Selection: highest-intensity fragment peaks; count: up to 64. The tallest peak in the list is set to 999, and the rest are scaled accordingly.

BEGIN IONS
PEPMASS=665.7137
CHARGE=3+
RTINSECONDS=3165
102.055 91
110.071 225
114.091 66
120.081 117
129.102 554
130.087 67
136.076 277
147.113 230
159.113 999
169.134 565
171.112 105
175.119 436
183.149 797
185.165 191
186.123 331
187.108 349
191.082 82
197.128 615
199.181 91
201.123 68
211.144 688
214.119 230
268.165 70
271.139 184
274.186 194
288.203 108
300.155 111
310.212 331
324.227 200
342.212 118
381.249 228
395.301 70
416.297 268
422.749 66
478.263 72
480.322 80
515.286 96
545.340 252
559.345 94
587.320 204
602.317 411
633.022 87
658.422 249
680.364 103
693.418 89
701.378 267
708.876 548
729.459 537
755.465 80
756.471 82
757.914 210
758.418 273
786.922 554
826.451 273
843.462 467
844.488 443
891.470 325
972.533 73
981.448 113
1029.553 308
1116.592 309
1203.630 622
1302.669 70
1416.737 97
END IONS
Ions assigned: internal VS-28 at 159.113; internal PI-28 at 183.149; internal PI at 211.144; y11 at 1203.630; b2 at 197.128; a2 at 169.134; y16^2+ at 786.922; y14^2+ at 708.876; y6 at 729.459; y17^2+ at 843.462; y7 at 844.488; y1 at 175.119; y11^2+ at 602.317; internal VS at 187.108; b3 at 310.212; y10 at 1116.592; y9 at 1029.553; y15^2+ at 758.418; y3 at 416.297; y4 at 545.340; y5 at 658.422; internal GVG at 214.119; internal PIIG at 381.249; internal PII at 324.227; internal GVGG at 271.139; internal DAL at 300.155; y2 at 288.203; internal IG at 171.112; y13^2+ at 680.364; y14 at 1416.737; y9^2+ at 515.286; Imm-E at 102.055; b8 at 693.418; b5 at 480.322; y8 at 972.533; y8-17^2+ at 478.263; y7^2+ at 422.749
First choice: VPIIGVGGVSSGQDALEKIR (99%)
Molecular formula: C87H151N25O28; Monoisotopic mass: 1994.1160 Da; Error: +1.6 ppm; Bond coverage: 18 of 19; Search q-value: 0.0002; Species: Homo sapiens

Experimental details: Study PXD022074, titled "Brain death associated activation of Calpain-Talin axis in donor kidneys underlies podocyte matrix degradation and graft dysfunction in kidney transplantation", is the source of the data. The analysed material came from Homo sapiens. Conditions of this sample: run type: fraction series; material: kidney cortex biopsy, pooled; fraction: gel slice 15. Proteins were cut into peptides with trypsin. The data come from Q Exactive HF.